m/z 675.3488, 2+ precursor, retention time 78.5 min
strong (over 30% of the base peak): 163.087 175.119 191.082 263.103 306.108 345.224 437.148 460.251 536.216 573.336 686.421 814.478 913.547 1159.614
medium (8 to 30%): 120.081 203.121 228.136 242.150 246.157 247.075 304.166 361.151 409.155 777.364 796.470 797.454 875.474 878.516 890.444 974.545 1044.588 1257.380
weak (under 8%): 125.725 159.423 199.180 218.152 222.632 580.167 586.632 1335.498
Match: [Carbamyl]-FDMVQLIDVAR
Confidence in the match: 0.99
Modified residues: carbamylation on the N-terminus
Formula: C59H96N16O18S
Error: +1.6 ppm
Protein match: Serine/threonine-protein kinase A-Raf (ARAF, P10398)
Protein positions: 401-411
Species: Homo sapiens
Peaks accounted for: 120.081 -> imm F; 163.087 -> a1; 175.119 -> y1; 191.082 -> b1; 228.136 -> internal VQ; 242.150 -> internal QL; 246.157 -> y2; 247.075 -> internal DM; 306.108 -> b2; 345.224 -> y3; 409.155 -> a3; 437.148 -> b3; 460.251 -> y4; 536.216 -> b4; 573.336 -> y5; 686.421 -> y6; 777.364 -> b6; 796.470 -> y7-H2O; 797.454 -> y7-NH3; 814.478 -> y7; 890.444 -> b7; 913.547 -> y8; 1044.588 -> y9; 1159.614 -> y10

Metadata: The sample under study is from Homo sapiens. The enzyme used for digestion was trypsin. Which fragmentation method? HCD.